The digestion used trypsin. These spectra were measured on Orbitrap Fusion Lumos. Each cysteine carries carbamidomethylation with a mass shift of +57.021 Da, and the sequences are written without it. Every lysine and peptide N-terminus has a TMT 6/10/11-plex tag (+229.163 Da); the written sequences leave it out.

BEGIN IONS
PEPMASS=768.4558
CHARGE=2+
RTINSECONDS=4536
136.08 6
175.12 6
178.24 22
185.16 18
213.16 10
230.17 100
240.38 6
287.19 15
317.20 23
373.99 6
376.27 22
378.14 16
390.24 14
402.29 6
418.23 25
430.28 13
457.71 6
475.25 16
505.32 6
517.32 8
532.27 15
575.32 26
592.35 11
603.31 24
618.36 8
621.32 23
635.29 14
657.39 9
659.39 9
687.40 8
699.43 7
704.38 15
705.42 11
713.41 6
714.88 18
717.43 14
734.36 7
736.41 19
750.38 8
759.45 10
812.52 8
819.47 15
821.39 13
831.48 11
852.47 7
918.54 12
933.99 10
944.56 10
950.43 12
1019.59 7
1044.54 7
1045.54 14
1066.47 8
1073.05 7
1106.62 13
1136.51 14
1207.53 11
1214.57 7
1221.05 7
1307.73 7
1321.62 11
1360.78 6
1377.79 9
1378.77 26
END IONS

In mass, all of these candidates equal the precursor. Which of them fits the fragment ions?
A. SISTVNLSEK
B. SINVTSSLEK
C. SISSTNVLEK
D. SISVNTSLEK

Candidate A.

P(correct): 99%
Interpreted peaks: 376.27: y1+, 505.32: y2+, 592.35: y3+, 705.42: y4+, 819.47: y5+, 918.54: y6+, 1019.59: y7+, 1106.62: y8+, 317.20: b1+, 430.28: b2+, 517.32: b3+, 618.36: b4+, 717.43: b5+, 831.48: b6+, 944.56: b7+, 575.32: y3-NH3+, 699.43: b5-H2O+, 402.29: a2+, 759.45: prec-H2O++, 230.17: intact tag